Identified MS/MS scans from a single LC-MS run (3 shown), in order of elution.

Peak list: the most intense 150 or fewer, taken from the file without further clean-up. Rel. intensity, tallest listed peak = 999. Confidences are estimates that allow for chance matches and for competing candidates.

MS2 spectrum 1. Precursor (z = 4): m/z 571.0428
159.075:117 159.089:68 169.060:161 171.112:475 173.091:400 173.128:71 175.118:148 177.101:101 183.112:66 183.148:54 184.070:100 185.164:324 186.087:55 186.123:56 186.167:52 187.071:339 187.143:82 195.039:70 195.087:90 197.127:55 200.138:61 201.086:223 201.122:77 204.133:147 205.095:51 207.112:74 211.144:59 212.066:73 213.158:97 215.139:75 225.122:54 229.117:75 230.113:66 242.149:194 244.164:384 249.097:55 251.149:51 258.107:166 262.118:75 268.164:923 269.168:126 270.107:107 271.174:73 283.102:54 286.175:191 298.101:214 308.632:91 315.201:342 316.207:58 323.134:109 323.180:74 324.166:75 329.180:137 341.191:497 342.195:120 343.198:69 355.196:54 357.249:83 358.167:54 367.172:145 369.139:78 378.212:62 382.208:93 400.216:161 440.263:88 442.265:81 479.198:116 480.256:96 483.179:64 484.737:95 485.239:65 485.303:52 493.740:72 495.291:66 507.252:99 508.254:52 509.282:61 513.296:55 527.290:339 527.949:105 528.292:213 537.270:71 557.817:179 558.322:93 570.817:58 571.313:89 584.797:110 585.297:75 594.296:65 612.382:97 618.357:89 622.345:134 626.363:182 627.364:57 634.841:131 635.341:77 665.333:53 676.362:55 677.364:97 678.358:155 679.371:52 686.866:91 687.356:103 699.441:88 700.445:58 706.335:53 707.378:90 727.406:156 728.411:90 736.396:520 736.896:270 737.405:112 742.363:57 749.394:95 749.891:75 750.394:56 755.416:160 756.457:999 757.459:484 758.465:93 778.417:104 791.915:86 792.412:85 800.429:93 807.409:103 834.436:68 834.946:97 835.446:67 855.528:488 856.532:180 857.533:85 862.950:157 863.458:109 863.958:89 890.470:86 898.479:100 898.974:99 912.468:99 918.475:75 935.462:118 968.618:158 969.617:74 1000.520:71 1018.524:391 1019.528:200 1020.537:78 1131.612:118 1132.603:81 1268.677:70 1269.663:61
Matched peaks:
204.133: y2
341.191: y3
440.263: y4
527.290: y5
626.363: y6
727.406: y7
890.470: y8
1018.524: y10
1131.612: y11
1268.677: y12
634.841: y12^2
749.394: y14^2
834.436: y16^2
862.950: y17^2
898.479: y18^2
171.112: b2
186.123: y2-18
323.180: y3-18
324.166: y3-17
509.282: y5-18
355.196: y7-18^2
1000.520: y10-18
687.356: b15-18^2
186.087: internal AGG
242.149: internal IGA
258.107: internal AEG
268.164: internal VSV-18
286.175: internal VSV
329.180: internal GGIT
343.198: internal ITQ
367.172: internal TQH
400.216: internal GITQ
480.256: internal ITQH
269.168: internal VSV-18 13C
342.195: y3 13C
528.292: y5 13C
627.364: y6 13C
635.341: y12^2 13C
728.411: y7 13C
749.891: y14^2 13C
750.394: y14^2 13C2
863.458: y17^2 13C
863.958: y17^2 13C2
898.974: y18^2 13C
1019.528: y10 13C
1020.537: y10 13C2
Proposed peptide: VAEGEAGGITQHIGAYTVSVHGK
Confidence: 99%

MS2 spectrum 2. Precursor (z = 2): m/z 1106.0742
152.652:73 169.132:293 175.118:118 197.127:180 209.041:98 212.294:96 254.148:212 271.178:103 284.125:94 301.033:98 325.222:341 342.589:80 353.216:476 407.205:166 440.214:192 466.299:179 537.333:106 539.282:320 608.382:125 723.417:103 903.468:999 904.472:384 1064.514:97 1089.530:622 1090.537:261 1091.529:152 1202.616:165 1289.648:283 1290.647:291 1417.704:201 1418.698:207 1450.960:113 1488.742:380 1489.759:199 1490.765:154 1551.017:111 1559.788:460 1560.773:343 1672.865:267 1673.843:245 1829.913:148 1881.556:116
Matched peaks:
175.118: y1
407.205: y3
903.468: y8
1089.530: y10
1202.616: y11
1289.648: y12
1417.704: y13
1488.742: y14
1559.788: y15
1672.865: y16
284.125: b3
440.214: b5
539.282: b6
1673.843: b18-18
169.132: internal PV-28
197.127: internal PV
254.148: internal PVG
353.216: internal PVGV
466.299: internal PVGVI
904.472: y8 13C
1090.537: y10 13C
1290.647: y12 13C
1418.698: y13 13C
Proposed peptide: GEPVGVIAAQSIGEPGTQLTMR
Confidence: 99%

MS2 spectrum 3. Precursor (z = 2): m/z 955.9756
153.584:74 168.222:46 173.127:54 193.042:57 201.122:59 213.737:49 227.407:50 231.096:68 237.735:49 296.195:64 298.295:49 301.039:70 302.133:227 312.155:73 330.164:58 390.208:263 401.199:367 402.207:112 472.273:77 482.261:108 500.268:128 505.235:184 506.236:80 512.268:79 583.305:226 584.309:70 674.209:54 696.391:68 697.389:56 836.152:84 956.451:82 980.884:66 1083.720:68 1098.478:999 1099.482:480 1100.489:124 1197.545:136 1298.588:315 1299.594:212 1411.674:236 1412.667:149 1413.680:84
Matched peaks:
390.208: y3
505.235: y4
1098.478: y9
1197.545: y10
1298.588: y11
1411.674: y12
201.122: b2
330.164: b3
401.199: b4
500.268: b5
312.155: b3-18
482.261: b5-18
696.391: b7-18
173.127: a2
472.273: a5
231.096: internal TE
302.133: internal TEA
506.236: y4 13C
697.389: b7-18 13C
1099.482: y9 13C
1100.489: y9 13C2
1299.594: y11 13C
1412.667: y12 13C
1413.680: y12 13C2
Proposed peptide: VTEAVITVPAYFDDSQR
Confidence: 99%

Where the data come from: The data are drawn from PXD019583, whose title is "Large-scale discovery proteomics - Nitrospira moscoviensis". The biological material was derived from Nitrospira moscoviensis. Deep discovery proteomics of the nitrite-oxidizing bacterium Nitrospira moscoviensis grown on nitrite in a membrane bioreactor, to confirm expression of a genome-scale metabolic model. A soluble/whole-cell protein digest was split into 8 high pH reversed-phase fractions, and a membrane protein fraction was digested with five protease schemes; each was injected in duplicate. Recorded for this sample: run type: fraction series; strain: M-1; genome: NZ_CP011801.1; material: cells; medium: NOB mineral salts medium with nitrite; setting: membrane bioreactor, steady state; extract: soluble protein fraction, high pH reversed-phase fractionated; fraction: high pH fraction 5. Peptides were produced with trypsin as the protease. Tandem mass spectra were obtained on Q Exactive.